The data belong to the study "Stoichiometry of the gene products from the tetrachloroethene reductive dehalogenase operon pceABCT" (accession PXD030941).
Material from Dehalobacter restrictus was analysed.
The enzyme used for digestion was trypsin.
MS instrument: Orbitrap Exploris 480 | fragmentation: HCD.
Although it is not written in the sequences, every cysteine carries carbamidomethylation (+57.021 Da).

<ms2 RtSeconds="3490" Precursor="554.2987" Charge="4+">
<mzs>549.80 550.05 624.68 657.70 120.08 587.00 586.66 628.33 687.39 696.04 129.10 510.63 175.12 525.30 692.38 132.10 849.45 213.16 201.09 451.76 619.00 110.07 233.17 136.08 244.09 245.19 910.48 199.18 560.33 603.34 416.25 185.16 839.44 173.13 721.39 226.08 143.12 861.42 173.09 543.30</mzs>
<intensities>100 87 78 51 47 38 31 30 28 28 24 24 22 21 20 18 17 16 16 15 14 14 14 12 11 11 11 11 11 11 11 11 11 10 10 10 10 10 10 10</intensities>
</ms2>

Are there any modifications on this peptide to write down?
No reportable modification.

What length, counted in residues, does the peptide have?
21 residues in total.

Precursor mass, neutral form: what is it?
The expression (m/z − 1.00728) × 4 evaluates to 2213.166 Da.

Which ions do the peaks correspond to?
175.12: y1
560.33: y5
416.25: y8^2+
451.76: y9^2+
525.30: y10^2+
603.34: y12^2+
687.39: y14^2+
510.63: y15^3+
586.66: y17^3+
624.68: y18^3+
657.70: y19^3+
696.04: y20^3+
244.09: b2
543.30: y5-17
226.08: b2-18
549.80: p-18^4+
550.05: p-17^4+
173.09: internal TA
120.08: immonium F
587.00: y17^3+ isotope

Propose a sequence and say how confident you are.
QDVNVERPAGVFASALTAGRR 0.99

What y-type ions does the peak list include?
y1, y5, y8, y9, y10, y12, y14, y15, y17, y18, y19 and y20.

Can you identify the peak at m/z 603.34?
The ion y12^2+ gives the peak at m/z 603.34; it corresponds to the last 12 residues (GVFASALTAGRR), charge 2+.